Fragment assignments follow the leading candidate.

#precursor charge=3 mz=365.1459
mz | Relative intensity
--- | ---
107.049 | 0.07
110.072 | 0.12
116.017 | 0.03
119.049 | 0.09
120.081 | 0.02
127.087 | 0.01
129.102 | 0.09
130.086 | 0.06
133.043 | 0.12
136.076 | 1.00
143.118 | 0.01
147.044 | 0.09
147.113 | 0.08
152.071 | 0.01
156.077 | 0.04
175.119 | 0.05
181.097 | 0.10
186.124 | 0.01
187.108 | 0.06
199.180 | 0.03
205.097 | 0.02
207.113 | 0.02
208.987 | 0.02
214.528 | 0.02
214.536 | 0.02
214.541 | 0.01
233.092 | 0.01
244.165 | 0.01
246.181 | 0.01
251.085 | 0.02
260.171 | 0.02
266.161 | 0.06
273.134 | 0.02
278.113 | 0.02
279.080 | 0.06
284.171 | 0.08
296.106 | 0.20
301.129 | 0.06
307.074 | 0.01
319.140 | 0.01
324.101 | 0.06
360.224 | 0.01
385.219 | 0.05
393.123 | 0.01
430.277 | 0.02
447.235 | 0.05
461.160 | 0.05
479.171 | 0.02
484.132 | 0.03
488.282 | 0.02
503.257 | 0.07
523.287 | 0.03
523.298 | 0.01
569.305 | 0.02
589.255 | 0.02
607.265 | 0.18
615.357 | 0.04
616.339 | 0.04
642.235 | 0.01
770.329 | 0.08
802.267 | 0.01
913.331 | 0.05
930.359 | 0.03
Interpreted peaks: 110.072 = Imm-H, 129.102 = y1-H2O, 130.086 = y1-NH3, 133.043 = Imm-C(cam), 136.076 = Imm-Y, 147.113 = y1, 266.161 = y2-H2O, 273.134 = int(YH-CO), 284.171 = y2, 296.106 = a2, 301.129 = int(YH), 324.101 = b2, 447.235 = y3, 461.160 = int(C[Carbamidomethyl]YH), 484.132 = int(C[Carbamidomethyl]YC[Carbamidomethyl]), 589.255 = y4-H2O, 607.265 = y4, 770.329 = y5, 913.331 = y6-NH3, 930.359 = y6
What it could be:
1. YC[Carbamidomethyl]YC[Carbamidomethyl]YHK (0.99)
Modifications: carbamidomethylation on C2 and carbamidomethylation on C4
Formula: C49H64N12O13S2
Bond coverage: 6 of 6
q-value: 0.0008
Residues whose order the peaks leave open: none

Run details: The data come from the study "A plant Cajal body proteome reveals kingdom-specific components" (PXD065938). The sample was sourced from Nicotiana benthamiana. Sample conditions: material: leaf; extract: streptavidin-enriched biotinylated proteins; treatment: biotin labelling; method: Q Exactive HF, top7; pooled peak list. The enzyme used for digestion was trypsin. Fragment m/z values are singly charged equivalents where a charge could be assigned, and as recorded otherwise.